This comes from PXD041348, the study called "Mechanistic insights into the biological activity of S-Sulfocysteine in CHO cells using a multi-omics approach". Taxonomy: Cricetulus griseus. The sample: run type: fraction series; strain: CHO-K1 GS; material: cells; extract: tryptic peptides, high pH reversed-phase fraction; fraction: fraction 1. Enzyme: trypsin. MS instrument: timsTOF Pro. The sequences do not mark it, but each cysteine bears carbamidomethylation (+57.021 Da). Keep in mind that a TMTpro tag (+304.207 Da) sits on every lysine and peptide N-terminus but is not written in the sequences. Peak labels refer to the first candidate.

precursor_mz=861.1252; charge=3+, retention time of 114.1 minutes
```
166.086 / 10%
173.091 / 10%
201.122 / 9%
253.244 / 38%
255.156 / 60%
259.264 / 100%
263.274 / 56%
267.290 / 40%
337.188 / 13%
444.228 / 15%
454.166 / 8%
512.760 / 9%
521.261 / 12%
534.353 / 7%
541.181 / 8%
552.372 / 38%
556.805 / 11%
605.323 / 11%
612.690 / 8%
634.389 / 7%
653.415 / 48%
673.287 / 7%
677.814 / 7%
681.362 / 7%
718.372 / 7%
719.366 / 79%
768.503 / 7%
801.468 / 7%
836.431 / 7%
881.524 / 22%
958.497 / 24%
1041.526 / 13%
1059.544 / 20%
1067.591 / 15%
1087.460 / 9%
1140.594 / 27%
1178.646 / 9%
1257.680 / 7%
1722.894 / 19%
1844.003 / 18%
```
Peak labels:
552.372	y2+
653.415	y3+
881.524	y5+
1067.591	y7+
605.323	b3+
719.366	b4+
958.497	b7+
1059.544	b8+
1257.680	b10+
534.353	y2-H2O+
1041.526	b8-H2O+
1140.594	b9-H2O+
Possible peptides:
- NGENPAATVVEQGEDITTK (prob. 0.99)
PTMs: only the fixed ones; Elemental formula: C97[13C]14H183N25[15N]4O40; Calculated monoisotopic mass: 2580.3528 Da; Backbone bonds with an ion: 9 of 18; Residues whose order the peaks leave open: N1-E3, P5-A7, E11-Q12, G13-E14, D15-I16, T18-K19